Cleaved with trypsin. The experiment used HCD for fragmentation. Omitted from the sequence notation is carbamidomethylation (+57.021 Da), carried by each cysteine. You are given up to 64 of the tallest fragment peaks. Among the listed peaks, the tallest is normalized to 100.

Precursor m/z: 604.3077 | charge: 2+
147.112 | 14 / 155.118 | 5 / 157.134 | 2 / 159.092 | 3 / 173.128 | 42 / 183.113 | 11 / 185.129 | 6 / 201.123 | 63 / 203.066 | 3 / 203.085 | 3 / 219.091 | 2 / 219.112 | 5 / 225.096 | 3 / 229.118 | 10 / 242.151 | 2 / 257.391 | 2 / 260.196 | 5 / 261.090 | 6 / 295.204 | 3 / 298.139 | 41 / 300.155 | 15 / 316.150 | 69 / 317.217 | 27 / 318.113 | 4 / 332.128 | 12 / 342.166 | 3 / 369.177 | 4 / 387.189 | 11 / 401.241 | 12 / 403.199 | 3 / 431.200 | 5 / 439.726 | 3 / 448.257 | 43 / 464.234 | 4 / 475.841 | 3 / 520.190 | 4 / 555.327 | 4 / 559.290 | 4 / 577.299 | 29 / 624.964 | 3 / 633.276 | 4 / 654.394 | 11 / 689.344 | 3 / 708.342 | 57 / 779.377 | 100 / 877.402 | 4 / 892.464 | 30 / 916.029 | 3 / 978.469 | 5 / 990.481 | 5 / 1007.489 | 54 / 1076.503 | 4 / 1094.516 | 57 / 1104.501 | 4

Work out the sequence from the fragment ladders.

For the precursor at m/z 604.3077 in charge state 2+, the neutral mass is 1206.601 Da.

y ladder (C-terminus first), start = water + proton (19.018):
y1 147.112: +128.094 = K
y2 260.196: +113.084 = L/I
y3 317.217: +57.021 = G
y4 448.257: +131.040 = M
y5 577.299: +129.042 = E
y6 708.342: +131.043 = M
y7 779.377: +71.035 = A
y8 892.464: +113.087 = L/I
y9 1007.489: +115.025 = D
y10 1094.516: +87.027 = S
Step from the final y ion to the whole peptide (MH+): 113.09 = L/I

b ions read from the N-terminal end; the starting point is a proton (1.007):
b2 201.123: +200.116 = a gap that could be L/I + S, or T + V
b3 316.150: +115.027 = D

Result: LSDLAMEMGLK, 1206.599 Da (calculated). These steps cannot tell L from I.

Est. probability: 99%
Peak identities: y(1) (147.112), y(2) (260.196), y(3) (317.217), y(4) (448.257), y(5) (577.299), y(6) (708.342), y(7) (779.377), y(8) (892.464), y(9) (1007.489), y(10) (1094.516), b(2) (201.123), b(3) (316.150), y(5)-H2O (559.290), y(10)-H2O (1076.503), b(2)-H2O (183.113), b(3)-H2O (298.139), a(2) (173.128), int LA-CO (157.134), int LA (185.129), int SD (203.066), int AM (203.085), int DL (229.118), int ME (261.090), int DLA (300.155), int EMG (318.113), int AME (332.128), int SDLA (387.189)